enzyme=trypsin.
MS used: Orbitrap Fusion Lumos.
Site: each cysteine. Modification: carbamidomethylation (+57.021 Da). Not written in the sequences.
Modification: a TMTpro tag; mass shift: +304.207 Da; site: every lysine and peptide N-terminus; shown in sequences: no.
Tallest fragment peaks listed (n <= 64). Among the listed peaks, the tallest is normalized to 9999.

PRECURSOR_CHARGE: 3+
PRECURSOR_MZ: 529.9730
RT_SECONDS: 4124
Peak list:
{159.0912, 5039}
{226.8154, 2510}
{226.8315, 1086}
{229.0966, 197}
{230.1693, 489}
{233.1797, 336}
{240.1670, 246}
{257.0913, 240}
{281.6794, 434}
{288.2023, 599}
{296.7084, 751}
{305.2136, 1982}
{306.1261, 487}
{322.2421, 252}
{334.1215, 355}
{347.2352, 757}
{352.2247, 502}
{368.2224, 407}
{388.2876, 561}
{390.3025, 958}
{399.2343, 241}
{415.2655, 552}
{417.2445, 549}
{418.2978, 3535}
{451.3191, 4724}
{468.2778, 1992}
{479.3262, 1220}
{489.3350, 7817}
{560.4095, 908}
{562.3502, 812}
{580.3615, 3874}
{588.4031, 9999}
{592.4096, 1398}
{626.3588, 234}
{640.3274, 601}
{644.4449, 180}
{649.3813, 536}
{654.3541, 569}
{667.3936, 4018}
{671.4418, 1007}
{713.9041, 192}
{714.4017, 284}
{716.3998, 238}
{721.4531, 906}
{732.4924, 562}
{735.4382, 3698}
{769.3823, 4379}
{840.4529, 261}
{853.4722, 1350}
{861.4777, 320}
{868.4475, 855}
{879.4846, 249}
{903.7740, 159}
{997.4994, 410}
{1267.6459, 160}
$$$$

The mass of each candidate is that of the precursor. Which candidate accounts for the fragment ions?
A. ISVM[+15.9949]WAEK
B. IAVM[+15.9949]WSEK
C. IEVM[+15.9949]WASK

B, which is IAVM[+15.9949]WSEK.

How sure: 99%
Peak annotations: 159.0912 (immonium W), 281.6794 (y2-H2O++), 305.2136 (intact tag), 306.1261 (int(M[+15.9949]W-CO)), 334.1215 (int(M[+15.9949]W)), 390.3025 (a1), 418.2978 (b1), 451.3191 (y1), 489.3350 (b2), 560.4095 (a3), 562.3502 (y2-H2O), 580.3615 (y2), 588.4031 (b3), 649.3813 (y3-H2O), 667.3936 (y3), 671.4418 (b4-CH4SO), 735.4382 (b4), 853.4722 (y4)